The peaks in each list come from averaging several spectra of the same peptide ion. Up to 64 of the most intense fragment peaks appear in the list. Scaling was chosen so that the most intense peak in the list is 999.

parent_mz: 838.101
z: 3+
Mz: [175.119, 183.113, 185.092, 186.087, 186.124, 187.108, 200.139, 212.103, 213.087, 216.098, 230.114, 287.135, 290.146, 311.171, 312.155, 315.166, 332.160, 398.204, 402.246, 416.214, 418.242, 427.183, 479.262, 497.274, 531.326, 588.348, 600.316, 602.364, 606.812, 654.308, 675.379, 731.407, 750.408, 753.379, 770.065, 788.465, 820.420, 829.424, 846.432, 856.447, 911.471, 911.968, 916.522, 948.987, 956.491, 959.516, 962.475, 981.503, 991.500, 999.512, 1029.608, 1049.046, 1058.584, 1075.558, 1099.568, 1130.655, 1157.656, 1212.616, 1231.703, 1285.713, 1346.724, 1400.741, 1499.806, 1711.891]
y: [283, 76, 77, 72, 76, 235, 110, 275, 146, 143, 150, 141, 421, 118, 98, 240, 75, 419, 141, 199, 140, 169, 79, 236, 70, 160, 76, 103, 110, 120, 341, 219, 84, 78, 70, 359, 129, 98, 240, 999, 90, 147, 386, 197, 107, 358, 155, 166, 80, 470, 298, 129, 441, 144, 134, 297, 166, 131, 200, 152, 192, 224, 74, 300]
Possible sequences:
- SVQTVTGQPDVDQVVLDEAIKN(+0.98)R: very high, 99%
From protein: Probable L,D-transpeptidase YbiS (ybiS, P0AAX8)
Location: 276-298
Species: Escherichia coli
Peak assignments:
m/z 175.12: y1
m/z 185.09: int. PD-28
m/z 186.09: int. GQ
m/z 187.11: b2
m/z 212.10: int. QT-18
m/z 213.09: int. PD
m/z 230.11: int. QT
m/z 287.14: int. TGQ
m/z 290.15: y2
m/z 312.16: int. PDV
m/z 315.17: b3
m/z 398.20: b4-18
m/z 416.21: b4
m/z 418.24: y3
m/z 427.18: int. PDVD
m/z 497.27: b5-18
m/z 531.33: y4
m/z 602.36: y5
m/z 654.31: int. PDVDQV
m/z 731.41: y6
m/z 750.41: y13(2+)
m/z 846.43: y7
m/z 856.45: y15(2+)
m/z 911.47: y16-18(2+)
m/z 911.97: y16-17(2+)
m/z 948.99: y17(2+)
m/z 959.52: y8
m/z 999.51: y18(2+)
m/z 1049.05: y19(2+)
m/z 1058.58: y9
m/z 1099.57: y20(2+)
m/z 1157.66: y10
m/z 1285.71: y11
m/z 1400.74: y12
m/z 1499.81: y13
m/z 1711.89: y15

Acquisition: Sample: Escherichia coli. Which fragmentation method? HCD.